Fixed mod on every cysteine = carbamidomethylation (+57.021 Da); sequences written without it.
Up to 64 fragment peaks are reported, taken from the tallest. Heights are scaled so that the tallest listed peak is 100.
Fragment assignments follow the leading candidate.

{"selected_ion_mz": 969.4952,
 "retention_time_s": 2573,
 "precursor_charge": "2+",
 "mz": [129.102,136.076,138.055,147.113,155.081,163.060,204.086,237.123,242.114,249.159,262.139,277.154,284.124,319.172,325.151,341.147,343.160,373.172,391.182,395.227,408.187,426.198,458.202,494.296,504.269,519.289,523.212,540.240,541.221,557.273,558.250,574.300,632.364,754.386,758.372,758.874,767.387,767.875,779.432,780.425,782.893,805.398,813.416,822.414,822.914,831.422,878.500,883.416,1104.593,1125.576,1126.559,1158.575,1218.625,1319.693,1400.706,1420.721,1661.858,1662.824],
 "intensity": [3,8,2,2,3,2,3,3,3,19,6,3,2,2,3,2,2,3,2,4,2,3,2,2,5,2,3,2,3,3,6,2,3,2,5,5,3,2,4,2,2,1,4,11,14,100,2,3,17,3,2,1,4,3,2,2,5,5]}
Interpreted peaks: 831.422 y15++ | 249.159 a2 | 1104.593 y9 | 822.914 y15-NH3++ | 822.414 y15-H2O++ | 136.076 immonium Y | 558.250 int(PGSTTN) | 262.139 y2 | 1661.858 y15 | 504.269 y4 | 779.432 y6 | 1218.625 y10 | 242.114 int(PGS) | 632.364 y5 | 155.081 int(PG) | 277.154 b2 | 1319.693 y11 | 129.102 y1-H2O | 373.172 y3-H2O | 147.113 y1 | 754.386 y13++ | 391.182 y3 | 343.160 int(PGST) | 878.500 y7 | 782.893 y14++ | 1420.721 y12 | 341.147 int(NPE)
Potential peptides: {"YIPGSTTNPEVFKLEDK": 0.99}
Modifications: none | Elemental formula: C88H136N20O29 | Calculated mass: 1936.9782 Da | Mass error: -1.2 ppm | Bond coverage: 14 of 16 | From protein: CUB domain-containing protein 1 (CDCP1, Q9H5V8) | Location: 284-300 | Protein's organism: Homo sapiens | Observed mass: 1936.976 Da | Residues the ladder does not order: Y1-I2, P9-E10

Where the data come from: The specimen is from Homo sapiens. Fragmentation method: HCD.